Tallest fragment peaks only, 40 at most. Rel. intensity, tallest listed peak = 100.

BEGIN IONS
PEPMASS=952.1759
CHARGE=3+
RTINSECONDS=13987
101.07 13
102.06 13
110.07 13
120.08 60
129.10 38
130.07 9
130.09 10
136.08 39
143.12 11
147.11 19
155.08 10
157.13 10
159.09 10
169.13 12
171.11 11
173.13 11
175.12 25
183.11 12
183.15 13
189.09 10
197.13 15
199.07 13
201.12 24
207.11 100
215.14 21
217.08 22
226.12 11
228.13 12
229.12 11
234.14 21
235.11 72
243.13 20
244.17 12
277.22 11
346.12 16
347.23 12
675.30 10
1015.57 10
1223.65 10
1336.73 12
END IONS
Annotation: imm(Q) = 101.07, imm(E) = 102.06, imm(F) = 120.08, y1-H2O = 129.10, y1-NH3 = 130.09, imm(Y) = 136.08, internal-LG-CO = 143.12, y1 = 147.11, internal-LG = 171.11, internal-LS-CO = 173.13, internal-LS-H2O = 183.11, internal-SE-CO = 189.09, internal-LT-H2O = 197.13, internal-SE-H2O = 199.07, internal-LS = 201.12, a2 = 207.11, internal-LT = 215.14, internal-SE = 217.08, internal-LN = 228.13, internal-EV = 229.12, y2 = 234.14, b2 = 235.11, internal-EL = 243.13, internal-SEE = 346.12, y3 = 347.23, b6-H2O = 675.30, y10 = 1223.65, y11 = 1336.73
Proposed sequence: SFLSEELGSEVLNLLTNKQYELLSK - probable
PTMs: none; Molecular formula: C128H208N30O43; Calculated mass: 2853.5012 Da; Precursor error: +1.7 ppm; Backbone bonds with an ion: 6 of 24; Organism: Homo sapiens

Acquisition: The origin of the sample is Homo sapiens. Sample conditions: material: peripheral blood mononuclear cells; treatment: inflammatory stimulation plus dexamethasone; extract: nuclear proteins; method: Q Exactive LC-MS/MS. Protein digestion was performed with trypsin. Tandem mass spectra were obtained by HCD.